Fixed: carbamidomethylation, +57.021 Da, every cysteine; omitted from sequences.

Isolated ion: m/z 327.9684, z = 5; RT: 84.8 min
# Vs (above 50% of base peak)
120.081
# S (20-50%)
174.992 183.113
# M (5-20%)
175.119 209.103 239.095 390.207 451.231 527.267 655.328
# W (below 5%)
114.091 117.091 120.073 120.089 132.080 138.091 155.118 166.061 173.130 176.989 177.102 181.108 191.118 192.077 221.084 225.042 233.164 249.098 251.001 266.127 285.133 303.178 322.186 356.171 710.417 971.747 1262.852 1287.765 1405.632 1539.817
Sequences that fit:
#1 EVFAHFIHQHSQR, probability 90%
PTMs: none; Calculated mass: 1634.8066 Da; Precursor mass error: -0.6 ppm; Matched intensity: 50%; Protein: Transcriptional regulatory protein FlgR (flgR, O25408); Position in protein: 171-183; Precursor neutral mass: 1634.806 Da
Labelled peaks:
- y1, 175.119
- y2, 303.178
- y3, 390.207
- y4, 527.267
- y5, 655.328
- int AH-CO, 181.108
- int AH, 209.103
- int HQ, 266.127
- int HF, 285.133
- int FAH, 356.171
- imm F, 120.081

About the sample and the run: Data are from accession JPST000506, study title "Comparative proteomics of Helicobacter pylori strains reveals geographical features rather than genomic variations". Conditions of this sample: organism: Helicobacter pylori. Protein digestion was performed with trypsin.